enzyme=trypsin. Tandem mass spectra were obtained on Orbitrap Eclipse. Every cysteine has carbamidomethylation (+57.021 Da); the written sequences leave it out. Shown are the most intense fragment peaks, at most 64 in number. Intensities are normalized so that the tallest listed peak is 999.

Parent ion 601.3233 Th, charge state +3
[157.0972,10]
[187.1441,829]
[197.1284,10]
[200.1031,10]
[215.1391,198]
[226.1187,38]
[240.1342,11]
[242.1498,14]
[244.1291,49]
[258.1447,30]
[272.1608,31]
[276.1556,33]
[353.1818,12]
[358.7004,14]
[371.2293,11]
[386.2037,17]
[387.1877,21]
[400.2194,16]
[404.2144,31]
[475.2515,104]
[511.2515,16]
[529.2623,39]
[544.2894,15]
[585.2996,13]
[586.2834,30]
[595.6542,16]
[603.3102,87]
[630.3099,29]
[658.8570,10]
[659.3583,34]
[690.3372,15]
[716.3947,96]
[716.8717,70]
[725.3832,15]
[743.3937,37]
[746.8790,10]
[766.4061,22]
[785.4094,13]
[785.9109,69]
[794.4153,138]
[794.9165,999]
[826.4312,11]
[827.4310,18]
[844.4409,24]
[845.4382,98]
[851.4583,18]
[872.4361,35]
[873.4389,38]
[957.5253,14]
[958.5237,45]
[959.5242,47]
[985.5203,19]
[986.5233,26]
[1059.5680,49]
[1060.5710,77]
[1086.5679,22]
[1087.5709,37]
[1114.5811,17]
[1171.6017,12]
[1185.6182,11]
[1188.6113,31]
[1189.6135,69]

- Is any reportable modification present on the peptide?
  No, there is none to report.

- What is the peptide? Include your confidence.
  TIGVDKETLELQAQEK, very high

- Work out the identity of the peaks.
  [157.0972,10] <int GV>
[187.1441,829] <a_2>
[197.1284,10] <b_2-H2O>
[200.1031,10] <int QA>
[215.1391,198] <b_2>
[226.1187,38] <n/a>
[240.1342,11] <n/a>
[242.1498,14] <int LQ>
[244.1291,49] <int DK>
[258.1447,30] <y_2-H2O>
[272.1608,31] <b_3>
[276.1556,33] <y_2>
[353.1818,12] <n/a>
[358.7004,14] <y_6^2>
[371.2293,11] <b_4>
[386.2037,17] <y_3-H2O>
[387.1877,21] <y_3-NH3>
[400.2194,16] <int GVDK>
[404.2144,31] <y_3>
[475.2515,104] <y_4>
[511.2515,16] <n/a>
[529.2623,39] <n/a>
[544.2894,15] <n/a>
[585.2996,13] <y_5-H2O>
[586.2834,30] <y_5-NH3>
[595.6542,16] <n/a>
[603.3102,87] <y_5>
[630.3099,29] <n/a>
[658.8570,10] <y_11^2>
[659.3583,34] <n/a>
[690.3372,15] <n/a>
[716.3947,96] <y_6>
[716.8717,70] <n/a>
[725.3832,15] <b_7-H2O>
[743.3937,37] <b_7>
[746.8790,10] <n/a>
[766.4061,22] <n/a>
[785.4094,13] <y_14-H2O^2>
[785.9109,69] <n/a>
[794.4153,138] <y_14^2>
[794.9165,999] <n/a>
[826.4312,11] <b_8-H2O>
[827.4310,18] <n/a>
[844.4409,24] <b_8>
[845.4382,98] <y_7>
[851.4583,18] <n/a>
[872.4361,35] <n/a>
[873.4389,38] <n/a>
[957.5253,14] <b_9>
[958.5237,45] <y_8>
[959.5242,47] <y_8 13C>
[985.5203,19] <n/a>
[986.5233,26] <n/a>
[1059.5680,49] <y_9>
[1060.5710,77] <n/a>
[1086.5679,22] <b_10>
[1087.5709,37] <n/a>
[1114.5811,17] <n/a>
[1171.6017,12] <n/a>
[1185.6182,11] <n/a>
[1188.6113,31] <y_10>
[1189.6135,69] <n/a>

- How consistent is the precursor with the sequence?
  A theoretical m/z of 601.3229 puts the error at +0.6 ppm.